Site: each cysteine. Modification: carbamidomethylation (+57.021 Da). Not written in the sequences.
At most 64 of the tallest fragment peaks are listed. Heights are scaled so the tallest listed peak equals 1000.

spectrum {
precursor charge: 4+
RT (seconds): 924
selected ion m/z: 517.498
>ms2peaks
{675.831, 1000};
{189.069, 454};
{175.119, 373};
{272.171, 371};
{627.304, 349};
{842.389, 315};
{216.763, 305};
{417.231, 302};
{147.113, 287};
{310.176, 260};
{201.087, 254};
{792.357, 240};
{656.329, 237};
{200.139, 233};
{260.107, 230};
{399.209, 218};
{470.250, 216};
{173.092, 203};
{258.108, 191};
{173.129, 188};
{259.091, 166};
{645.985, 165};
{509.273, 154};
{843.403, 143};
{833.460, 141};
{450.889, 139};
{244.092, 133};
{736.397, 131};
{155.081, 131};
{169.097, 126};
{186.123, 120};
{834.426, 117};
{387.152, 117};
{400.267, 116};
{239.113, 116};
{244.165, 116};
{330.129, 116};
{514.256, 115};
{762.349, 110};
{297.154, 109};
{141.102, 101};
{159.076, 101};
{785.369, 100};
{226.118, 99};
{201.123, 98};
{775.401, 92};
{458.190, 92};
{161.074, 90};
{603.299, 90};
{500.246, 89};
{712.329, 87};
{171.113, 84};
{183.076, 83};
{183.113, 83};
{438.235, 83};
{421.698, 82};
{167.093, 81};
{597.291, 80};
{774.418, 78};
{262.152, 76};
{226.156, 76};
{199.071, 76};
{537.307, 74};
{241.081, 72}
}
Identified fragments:
m/z 175.119: y1 +R
m/z 262.152: y2 +S
m/z 399.209: y3 +H
m/z 470.250: y4 +A
m/z 656.329: y5 +W
m/z 785.369: y6 +E
m/z 842.389: y7 +G
m/z 421.698: y7(2+)
m/z 514.256: y9(2+) +GK
m/z 627.304: y11(2+) +PE
m/z 675.831: y12(2+) +P
m/z 450.889: y12(3+)
m/z 775.401: y14(2+) +AK
m/z 603.299: y16(3+) +EE
m/z 645.985: y18(3+) +GA
m/z 189.069: b2 +MG
m/z 260.107: b3 +A
m/z 161.074: a2
m/z 258.108: GAE internal
m/z 330.129: AEE internal
m/z 387.152: GAEE internal
m/z 509.273: PPEGK internal
Top hit: MGAEEAKPPEGKGEWAHSR (confidence 0.99)
Mods: none; Theoretical neutral mass: 2065.9640 Da; Intensity explained: 45%; Bonds covered: 14 of 18; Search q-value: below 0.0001; Protein match: Chromogranin-A (CHGA, P05059); Protein positions: 278-296; Protein's organism: Bos taurus; Observed mass: 2065.963 Da; Stretches of unproven order: A6-K7, P9-E10, G11-K12

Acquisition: The sample analysed here came from Bos taurus. Conditions of this sample: material: anterior pituitary; time: 21 weeks of age. Protease: trypsin. Fragmentation: HCD; instrument: Q Exactive HF.